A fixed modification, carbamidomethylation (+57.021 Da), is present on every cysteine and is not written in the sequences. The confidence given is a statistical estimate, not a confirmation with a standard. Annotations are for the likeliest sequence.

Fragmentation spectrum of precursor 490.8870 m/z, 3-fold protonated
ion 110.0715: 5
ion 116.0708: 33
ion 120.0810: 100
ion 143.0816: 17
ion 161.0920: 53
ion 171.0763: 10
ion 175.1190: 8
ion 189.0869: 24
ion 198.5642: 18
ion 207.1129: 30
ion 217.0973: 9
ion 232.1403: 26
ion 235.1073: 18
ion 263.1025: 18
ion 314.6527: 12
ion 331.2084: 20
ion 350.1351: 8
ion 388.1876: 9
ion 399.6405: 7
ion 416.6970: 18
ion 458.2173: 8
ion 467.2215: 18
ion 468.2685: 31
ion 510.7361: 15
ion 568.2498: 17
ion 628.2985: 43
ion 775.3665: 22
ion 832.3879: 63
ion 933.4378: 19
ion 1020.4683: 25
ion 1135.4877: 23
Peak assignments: {"110.0715": "H immonium", "120.0810": "F immonium", "161.0920": "a2+", "171.0763": "b2-H2O+", "175.1190": "y1+", "189.0869": "b2+", "207.1129": "internal SF-CO", "217.0973": "internal SF-H2O", "232.1403": "y2+", "235.1073": "internal SF", "263.1025": "internal FD", "314.6527": "y5++", "331.2084": "y3+", "350.1351": "internal SFD", "388.1876": "y6++", "416.6970": "y7++", "458.2173": "y8-H2O++", "467.2215": "y8++", "468.2685": "y4+", "510.7361": "y9++", "568.2498": "y10++", "628.2985": "y5+", "775.3665": "y6+", "832.3879": "y7+", "933.4378": "y8+", "1020.4683": "y9+", "1135.4877": "y10+"}
What it could be:
- TSFDSTGFCHVGR [99%]
Chemical formula: C62H91N19O21S; Share of listed intensity explained: 90%; Bonds covered: 11 of 12; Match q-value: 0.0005; Protein: Urinary protein 2 (P81828); Organism: Rattus norvegicus; Neutral mass: 1469.639 Da

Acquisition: Source organism: Rattus norvegicus. Conditions of this sample: method: nanoLC-MS/MS, data-dependent acquisition, label-free. The sample was digested using trypsin.